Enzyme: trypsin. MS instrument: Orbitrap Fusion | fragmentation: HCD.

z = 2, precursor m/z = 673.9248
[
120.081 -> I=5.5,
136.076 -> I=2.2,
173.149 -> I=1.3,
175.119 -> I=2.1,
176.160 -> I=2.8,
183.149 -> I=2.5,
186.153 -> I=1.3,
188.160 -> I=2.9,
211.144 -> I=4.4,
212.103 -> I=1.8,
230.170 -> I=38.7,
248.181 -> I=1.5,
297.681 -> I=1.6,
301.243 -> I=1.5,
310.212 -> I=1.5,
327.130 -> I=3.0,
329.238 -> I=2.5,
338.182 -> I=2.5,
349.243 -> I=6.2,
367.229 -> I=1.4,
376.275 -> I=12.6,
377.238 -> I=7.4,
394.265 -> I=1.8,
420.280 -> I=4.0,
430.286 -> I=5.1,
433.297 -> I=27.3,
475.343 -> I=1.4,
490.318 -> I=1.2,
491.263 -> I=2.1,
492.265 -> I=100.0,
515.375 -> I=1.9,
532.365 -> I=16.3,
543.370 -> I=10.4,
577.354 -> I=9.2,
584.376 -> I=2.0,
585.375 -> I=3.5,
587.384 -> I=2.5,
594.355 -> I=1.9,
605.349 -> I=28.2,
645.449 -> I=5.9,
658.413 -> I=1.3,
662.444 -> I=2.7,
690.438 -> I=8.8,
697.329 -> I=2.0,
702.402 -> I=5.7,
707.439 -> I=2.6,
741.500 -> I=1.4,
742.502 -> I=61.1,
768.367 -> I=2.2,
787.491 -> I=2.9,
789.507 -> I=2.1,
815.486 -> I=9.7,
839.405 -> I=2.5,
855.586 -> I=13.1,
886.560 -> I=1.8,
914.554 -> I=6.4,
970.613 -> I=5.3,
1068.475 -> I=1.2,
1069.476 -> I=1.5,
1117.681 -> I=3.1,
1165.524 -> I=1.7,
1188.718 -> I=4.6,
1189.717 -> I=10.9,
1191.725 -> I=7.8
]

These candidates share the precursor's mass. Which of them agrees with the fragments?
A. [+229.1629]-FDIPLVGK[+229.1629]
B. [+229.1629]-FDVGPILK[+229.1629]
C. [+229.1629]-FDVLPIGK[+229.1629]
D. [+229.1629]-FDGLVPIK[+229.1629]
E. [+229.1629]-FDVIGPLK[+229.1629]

Choice A ([+229.1629]-FDIPLVGK[+229.1629]).

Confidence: 0.99
Peaks accounted for:
imm F 120.08
int. IP-CO 183.15
int. IP 211.14
whole tag 230.17
int. PLV 310.21
a1+ 349.24
y1+ 376.28
b1+ 377.24
y2+ 433.30
b2+ 492.27
y3+ 532.37
a3+ 577.35
b3+ 605.35
y4+ 645.45
b4+ 702.40
y5+ 742.50
a5+ 787.49
b5+ 815.49
y6+ 855.59
a6+ 886.56
b6+ 914.55
y7+ 970.61